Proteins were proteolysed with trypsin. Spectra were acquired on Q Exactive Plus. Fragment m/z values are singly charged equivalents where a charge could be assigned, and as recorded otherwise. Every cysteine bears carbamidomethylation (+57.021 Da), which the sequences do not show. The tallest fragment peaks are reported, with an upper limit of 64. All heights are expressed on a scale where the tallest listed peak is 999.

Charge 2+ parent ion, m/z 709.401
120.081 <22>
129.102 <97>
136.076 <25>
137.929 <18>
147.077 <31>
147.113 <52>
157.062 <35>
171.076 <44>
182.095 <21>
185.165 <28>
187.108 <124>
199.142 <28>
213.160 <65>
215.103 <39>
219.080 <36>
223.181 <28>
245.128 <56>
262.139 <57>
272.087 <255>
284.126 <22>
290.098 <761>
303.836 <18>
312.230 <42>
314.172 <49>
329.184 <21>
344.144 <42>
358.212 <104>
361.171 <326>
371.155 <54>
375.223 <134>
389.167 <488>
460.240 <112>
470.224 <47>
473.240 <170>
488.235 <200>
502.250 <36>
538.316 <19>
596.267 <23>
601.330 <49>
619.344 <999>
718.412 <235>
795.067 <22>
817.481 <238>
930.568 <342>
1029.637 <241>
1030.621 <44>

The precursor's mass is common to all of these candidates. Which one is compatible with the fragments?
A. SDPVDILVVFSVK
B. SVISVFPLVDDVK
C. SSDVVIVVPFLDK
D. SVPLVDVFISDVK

C - SSDVVIVVPFLDK. Series b and y, matched ions: 1 for A, 2 for B, 11 for C and 2 for D.

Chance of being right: 0.99
Assignments:
  120.081 Imm-F
  129.102 y1-H2O
  147.077 a2
  147.113 y1
  157.062 b2-H2O
  185.165 int VI-CO
  187.108 int DV-CO
  199.142 int VV
  213.160 int VI
  215.103 int DV
  245.128 int PF
  262.139 y2
  272.087 b3-H2O
  290.098 b3
  312.230 int VVI
  314.172 int DVV
  358.212 int PFL
  361.171 a4
  371.155 b4-H2O
  375.223 y3
  389.167 b4
  460.240 a5
  470.224 b5-H2O
  473.240 int PFLD
  488.235 b5
  619.344 y5
  718.412 y6
  817.481 y7
  930.568 y8
  1029.637 y9